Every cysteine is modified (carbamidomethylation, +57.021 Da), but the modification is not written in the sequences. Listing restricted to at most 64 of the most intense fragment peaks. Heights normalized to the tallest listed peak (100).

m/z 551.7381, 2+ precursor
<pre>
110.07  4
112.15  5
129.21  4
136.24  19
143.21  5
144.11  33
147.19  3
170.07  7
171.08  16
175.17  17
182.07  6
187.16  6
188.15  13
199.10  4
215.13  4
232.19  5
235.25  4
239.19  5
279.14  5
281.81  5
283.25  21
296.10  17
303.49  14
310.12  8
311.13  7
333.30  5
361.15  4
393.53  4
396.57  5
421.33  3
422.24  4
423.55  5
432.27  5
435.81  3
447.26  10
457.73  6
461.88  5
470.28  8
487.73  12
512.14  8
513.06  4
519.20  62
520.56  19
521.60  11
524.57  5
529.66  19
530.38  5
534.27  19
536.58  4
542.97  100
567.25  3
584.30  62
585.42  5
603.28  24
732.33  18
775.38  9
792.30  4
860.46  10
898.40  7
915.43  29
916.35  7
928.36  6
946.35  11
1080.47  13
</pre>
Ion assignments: precursor-H2O(2+) at 542.97; b4 at 519.20; y5 at 584.30; a2 at 283.25; y1 at 175.17; y4 at 447.26; y7-NH3 at 775.38; y8(2+) at 470.28; b8 at 928.36; y5 13C at 585.42; y3 at 333.30; y2 at 232.19; H immonium at 110.07; y7 at 792.30; y6(2+) at 361.15; y5-NH3 at 567.25
What it could be: {"YFADHNTGR + a sodium ion in place of a proton (+21.982 Da) (site open)": "90%"}
Precursor neutral mass: 1101.462 Da

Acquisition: Sample conditions: organism: Salmonella enterica serovar Typhimurium; material: cells; medium: M9CA medium with glucose. Enzyme: trypsin. MS instrument: Orbitrap Fusion Lumos. Fragment m/z values are accurate only to about 0.5.